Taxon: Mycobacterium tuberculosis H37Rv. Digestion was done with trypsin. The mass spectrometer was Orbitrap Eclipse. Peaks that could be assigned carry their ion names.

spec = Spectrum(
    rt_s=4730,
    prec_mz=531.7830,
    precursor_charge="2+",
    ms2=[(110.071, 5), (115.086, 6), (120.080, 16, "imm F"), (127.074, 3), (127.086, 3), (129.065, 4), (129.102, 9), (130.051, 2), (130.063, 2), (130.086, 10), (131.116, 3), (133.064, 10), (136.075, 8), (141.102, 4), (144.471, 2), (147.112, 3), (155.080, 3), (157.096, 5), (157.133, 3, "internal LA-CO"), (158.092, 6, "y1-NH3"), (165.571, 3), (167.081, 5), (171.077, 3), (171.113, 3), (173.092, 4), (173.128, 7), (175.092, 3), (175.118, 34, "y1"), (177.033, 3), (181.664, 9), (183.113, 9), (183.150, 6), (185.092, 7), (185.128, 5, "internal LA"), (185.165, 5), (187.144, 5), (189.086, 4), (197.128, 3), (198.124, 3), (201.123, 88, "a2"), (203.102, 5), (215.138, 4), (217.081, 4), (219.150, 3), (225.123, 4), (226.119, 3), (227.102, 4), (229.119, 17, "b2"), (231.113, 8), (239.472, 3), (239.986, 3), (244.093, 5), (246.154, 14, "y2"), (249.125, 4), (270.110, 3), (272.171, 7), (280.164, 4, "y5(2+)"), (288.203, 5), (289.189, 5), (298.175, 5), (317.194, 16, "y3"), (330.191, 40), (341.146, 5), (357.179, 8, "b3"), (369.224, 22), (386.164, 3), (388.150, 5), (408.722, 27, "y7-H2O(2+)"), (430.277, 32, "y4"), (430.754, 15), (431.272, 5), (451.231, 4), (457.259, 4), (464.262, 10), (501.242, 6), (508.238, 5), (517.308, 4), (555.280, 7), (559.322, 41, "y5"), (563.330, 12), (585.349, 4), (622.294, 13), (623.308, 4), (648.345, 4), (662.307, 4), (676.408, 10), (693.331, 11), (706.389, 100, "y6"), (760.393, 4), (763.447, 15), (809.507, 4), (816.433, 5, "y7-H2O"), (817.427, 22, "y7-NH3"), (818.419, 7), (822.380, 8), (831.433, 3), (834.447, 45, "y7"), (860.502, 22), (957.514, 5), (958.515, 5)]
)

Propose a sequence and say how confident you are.
1) DLQFELAAR: 99%
Apparently also in the isolation window: TDAATLAQEAGNFER, charge 3, m/z 531.92; its peaks: 217.081 -> b2, 451.231 -> y3, 622.294 -> y5, 693.331 -> y6, 822.380 -> y7